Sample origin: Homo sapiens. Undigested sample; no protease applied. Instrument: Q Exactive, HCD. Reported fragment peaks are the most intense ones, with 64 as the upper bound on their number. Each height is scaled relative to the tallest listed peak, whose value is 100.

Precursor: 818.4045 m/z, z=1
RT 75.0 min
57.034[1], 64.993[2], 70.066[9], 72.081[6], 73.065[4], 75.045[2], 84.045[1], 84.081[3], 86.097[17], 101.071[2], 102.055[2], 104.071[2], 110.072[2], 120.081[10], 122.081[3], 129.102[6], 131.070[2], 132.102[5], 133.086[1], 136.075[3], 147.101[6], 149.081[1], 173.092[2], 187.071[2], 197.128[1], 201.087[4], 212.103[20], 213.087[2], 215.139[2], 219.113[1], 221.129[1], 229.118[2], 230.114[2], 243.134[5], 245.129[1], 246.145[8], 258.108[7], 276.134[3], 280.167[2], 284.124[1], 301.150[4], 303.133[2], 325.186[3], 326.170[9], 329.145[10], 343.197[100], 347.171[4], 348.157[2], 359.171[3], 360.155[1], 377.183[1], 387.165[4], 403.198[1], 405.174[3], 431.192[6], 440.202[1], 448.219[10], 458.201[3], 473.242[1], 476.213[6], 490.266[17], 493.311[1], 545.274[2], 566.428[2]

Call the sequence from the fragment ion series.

Precursor (1+) at m/z 818.4045: neutral mass 817.397 Da.

Beginning at water plus a proton (19.018), read the y ions from the C-terminus:
y1 132.102: +113.084 = L/I
y2 246.145: +114.043 = N
y3 343.197: +97.052 = P
y4 490.266: +147.069 = F
End of the y ladder to MH+: 328.14 = an unread stretch

Here is the b series, read from the N-terminus and starting from a proton (1.007):
b2 201.087: +200.080 = possibly A + E, or C + P
b3 258.108: +57.021 = G
b4 329.145: +71.037 = A
b5 476.213: +147.068 = F
From the final b ion to the full peptide (MH+, water subtracted): 324.18 = an unread stretch

Partial sequence: [gap 200.080]GAFPNL. L is written for L/I.

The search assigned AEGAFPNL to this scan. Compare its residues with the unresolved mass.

200.080: AE, 200.080 by calculation
Whole peptide: calculated 817.397 Da, measured 817.397.

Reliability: 0.99
Peak labels: {"y_3": 343.20, "int(PN)": 212.10, "imm(L/I)": 86.10, "y_4": 490.27, "b_4": 329.15, "a_5": 448.22, "imm(F)": 120.08, "imm(P)": 70.07, "y_2": 246.15, "b_3": 258.11, "b_5": 476.21, "y_1": 132.10, "a_4": 301.15, "b_2": 201.09, "int(GAF)": 276.13, "int(FPN)": 359.17, "y_3-H2O": 325.19, "b_5-H2O": 458.20, "int(EGAF)": 405.17, "a_3": 230.11, "int(EG)": 187.07, "imm(E)": 102.06, "a_2": 173.09, "int(AF)": 219.11, "int(FP)": 245.13, "y_4-NH3": 473.24, "imm(E-H2O)": 84.05}